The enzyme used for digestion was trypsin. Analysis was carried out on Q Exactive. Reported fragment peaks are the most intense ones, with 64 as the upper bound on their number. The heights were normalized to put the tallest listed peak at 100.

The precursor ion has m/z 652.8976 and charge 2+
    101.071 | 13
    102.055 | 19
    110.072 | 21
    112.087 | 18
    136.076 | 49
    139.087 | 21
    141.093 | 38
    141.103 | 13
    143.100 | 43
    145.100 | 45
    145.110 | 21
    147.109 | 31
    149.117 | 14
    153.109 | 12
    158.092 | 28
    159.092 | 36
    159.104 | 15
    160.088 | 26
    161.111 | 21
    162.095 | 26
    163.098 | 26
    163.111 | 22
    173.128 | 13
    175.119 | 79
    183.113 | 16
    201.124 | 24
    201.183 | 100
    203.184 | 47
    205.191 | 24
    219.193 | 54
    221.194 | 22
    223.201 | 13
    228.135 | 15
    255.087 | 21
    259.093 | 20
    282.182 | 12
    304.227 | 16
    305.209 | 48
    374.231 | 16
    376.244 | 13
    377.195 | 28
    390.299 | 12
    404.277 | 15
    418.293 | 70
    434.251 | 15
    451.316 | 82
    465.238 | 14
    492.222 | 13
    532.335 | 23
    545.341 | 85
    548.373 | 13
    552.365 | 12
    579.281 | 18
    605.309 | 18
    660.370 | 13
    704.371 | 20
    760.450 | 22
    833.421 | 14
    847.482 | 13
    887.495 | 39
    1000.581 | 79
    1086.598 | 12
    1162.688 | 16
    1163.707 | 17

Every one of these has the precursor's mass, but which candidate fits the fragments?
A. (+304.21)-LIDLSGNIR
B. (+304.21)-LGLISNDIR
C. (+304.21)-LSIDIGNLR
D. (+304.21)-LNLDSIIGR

Answer: D ((+304.21)-LNLDSIIGR). For the b and y ions, the match counts are 3 for A, 3 for B, 3 for C and 8 for D.

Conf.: 99%
Peak labels:
112.09: immonium R-NH3
158.09: y1-NH3
175.12: y1
390.30: a1
418.29: b1
532.34: b2
545.34: y5
660.37: y6
760.45: b4
847.48: b5
887.50: y8
Likely interfering peptide: (+304.21)-C(+57.02)NLDGSGLEVIDAMR, 3+, precursor 651.99. Ions: y3 377.20, y4 492.22, y5 605.31, y6 704.37, y7 833.42